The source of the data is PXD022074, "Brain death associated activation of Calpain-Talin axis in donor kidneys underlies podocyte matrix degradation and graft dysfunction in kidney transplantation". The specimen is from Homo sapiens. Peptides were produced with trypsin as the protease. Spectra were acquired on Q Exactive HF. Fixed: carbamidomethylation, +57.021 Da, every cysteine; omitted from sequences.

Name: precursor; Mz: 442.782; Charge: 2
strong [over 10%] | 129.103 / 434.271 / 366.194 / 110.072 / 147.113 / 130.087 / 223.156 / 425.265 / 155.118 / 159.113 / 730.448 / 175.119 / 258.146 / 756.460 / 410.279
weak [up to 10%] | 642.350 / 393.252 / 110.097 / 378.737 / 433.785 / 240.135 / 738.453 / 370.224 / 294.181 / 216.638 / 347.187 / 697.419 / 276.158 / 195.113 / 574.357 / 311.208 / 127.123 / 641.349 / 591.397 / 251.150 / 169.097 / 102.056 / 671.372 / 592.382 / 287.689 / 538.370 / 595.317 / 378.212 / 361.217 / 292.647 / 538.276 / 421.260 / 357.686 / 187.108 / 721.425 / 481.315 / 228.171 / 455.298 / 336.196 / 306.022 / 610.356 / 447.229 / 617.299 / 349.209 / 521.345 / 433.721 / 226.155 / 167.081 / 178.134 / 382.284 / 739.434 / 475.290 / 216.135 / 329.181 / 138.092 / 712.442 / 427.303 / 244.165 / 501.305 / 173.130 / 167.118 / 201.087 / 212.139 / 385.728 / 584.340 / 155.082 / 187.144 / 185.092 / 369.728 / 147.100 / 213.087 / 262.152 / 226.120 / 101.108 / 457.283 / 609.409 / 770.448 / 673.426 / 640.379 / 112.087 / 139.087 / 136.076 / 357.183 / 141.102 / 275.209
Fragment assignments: y1 (147.113), y2 (276.158), y3 (347.187), y4 (475.290), y5 (574.357), y6 (673.426), y7 (730.448), b1 (155.118), b2 (212.139), b3 (311.208), b4 (410.279), b5 (538.370), b6 (609.409), b7 (738.453), b7^2 (369.728), y1-H2O (129.103), y1-NH3 (130.087), y2-H2O (258.146), y3-H2O (329.181), y4-H2O (457.283), y7-H2O (712.442), b2-NH3 (195.113), b3-NH3 (294.181), b4-NH3 (393.252), b5-NH3 (521.345), b6-H2O (591.397), b6-NH3 (592.382), b7-NH3 (721.425), b7-NH3^2 (361.217), a1 (127.123), a4 (382.284), precursor-NH3^2 (434.271), imm(K) (101.108), imm(E) (102.056)
Interpretation: (+26)-KGVVKAEK
Reliability: probable, 90%
Also possible: n/a
Cleavages seen: 7 of 7; Residues whose order the peaks leave open: none